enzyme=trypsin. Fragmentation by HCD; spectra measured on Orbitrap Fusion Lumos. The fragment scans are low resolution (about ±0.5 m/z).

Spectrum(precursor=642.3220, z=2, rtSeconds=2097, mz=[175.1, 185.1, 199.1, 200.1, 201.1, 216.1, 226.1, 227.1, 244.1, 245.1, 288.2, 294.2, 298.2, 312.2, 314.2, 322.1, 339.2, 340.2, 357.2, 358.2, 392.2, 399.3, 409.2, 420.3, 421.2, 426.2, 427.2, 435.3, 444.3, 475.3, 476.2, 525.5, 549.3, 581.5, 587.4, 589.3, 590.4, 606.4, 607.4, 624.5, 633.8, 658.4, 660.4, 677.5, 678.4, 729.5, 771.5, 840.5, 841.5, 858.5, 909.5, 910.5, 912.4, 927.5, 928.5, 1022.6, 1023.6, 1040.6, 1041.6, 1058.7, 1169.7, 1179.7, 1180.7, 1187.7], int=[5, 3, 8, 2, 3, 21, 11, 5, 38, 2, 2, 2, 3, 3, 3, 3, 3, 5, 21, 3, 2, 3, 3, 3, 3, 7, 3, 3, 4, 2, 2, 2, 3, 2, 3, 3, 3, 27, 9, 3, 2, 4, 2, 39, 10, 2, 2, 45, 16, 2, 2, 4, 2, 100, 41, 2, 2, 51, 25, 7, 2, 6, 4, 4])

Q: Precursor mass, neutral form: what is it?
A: 1282.629 Da [(m/z − 1.00728) × 2].

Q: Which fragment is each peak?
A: y1 175.1, y2 288.2, y3 435.3, y4 549.3, y5 606.4, y6 677.5, y7 840.5, y8 927.5, y9 1040.6, y10 1169.7, b2 244.1, b3 357.2, b4 444.3, y8-18 909.5, y8-17 910.5, y9-18 1022.6, y9-17 1023.6, b2-18 226.1, b3-18 339.2, b3-17 340.2, b4-18 426.2, b5-17 590.4, a2 216.1, b3 iso1 358.2, y7 iso1 841.5, y8 iso1 928.5, y9 iso1 1041.6

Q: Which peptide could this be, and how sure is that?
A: NELSYAGNFLR
Estimated confidence: confident
Alternatives: none in contention

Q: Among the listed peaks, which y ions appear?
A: y1, y2, y3, y4, y5, y6, y7, y8, y9 and y10.